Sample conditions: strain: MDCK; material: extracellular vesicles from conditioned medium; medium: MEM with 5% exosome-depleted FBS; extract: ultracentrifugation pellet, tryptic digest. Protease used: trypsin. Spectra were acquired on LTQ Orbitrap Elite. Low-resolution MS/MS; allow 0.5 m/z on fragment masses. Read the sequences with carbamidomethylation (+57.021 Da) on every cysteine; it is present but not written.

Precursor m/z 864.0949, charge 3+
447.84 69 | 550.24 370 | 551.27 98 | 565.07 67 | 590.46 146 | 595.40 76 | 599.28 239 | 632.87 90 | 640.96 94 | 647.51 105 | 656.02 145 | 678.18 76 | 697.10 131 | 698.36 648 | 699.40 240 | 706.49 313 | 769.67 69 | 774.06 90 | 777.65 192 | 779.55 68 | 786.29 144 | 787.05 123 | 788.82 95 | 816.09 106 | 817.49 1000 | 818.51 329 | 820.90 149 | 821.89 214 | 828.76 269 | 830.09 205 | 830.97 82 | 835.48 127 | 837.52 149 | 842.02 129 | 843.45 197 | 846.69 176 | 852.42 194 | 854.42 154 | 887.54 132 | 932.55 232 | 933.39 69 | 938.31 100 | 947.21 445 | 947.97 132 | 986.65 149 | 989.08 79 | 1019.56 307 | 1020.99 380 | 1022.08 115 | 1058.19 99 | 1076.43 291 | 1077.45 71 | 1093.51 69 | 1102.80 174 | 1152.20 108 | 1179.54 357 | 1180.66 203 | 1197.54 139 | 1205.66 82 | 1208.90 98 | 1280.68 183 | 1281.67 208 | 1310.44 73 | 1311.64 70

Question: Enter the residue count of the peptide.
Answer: 23 amino acid residues.

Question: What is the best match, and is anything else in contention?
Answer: YNAHLVPEDGTLTCSDPGIYVLR (prob. 99%)

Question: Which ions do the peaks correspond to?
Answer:
- 550.24: y4
- 817.49: y7
- 932.55: y8
- 1019.56: y9
- 1179.54: y10
- 1280.68: y11
- 640.96: y11++
- 947.21: y17++
- 698.36: b6
- 1197.54: b11
- 656.02: b12++
- 706.49: b13++
- 786.29: b14++
- 830.09: b15++
- 887.54: b16++
- 1020.99: b19++
- 1102.80: b20++
- 1152.20: b21++
- 1208.90: b22++
- 820.90: b15-H2O++
- 1093.51: b20-H2O++
- 590.46: y10++ or b11-H2O++
- 599.28: b5 or b11++
- 551.27: y4 isotope
- 699.40: b6 isotope
- 818.51: y7 isotope
- 933.39: y8 isotope
- 1180.66: y10 isotope

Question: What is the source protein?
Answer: SEC14 like lipid binding 2 (A0A8C0P7U2), residues 429 to 451; the same sequence is also encoded elsewhere (other genes: 6).

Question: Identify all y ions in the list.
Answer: y4, y7, y8, y9, y10, y11 and y17.

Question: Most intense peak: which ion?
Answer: For m/z 817.49, the assignment is y7: the last 7 residues (PGIYVLR), charge 1+.

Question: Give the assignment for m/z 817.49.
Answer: Assignment for m/z 817.49: y7, i.e. the last 7 residues (PGIYVLR), charge 1+.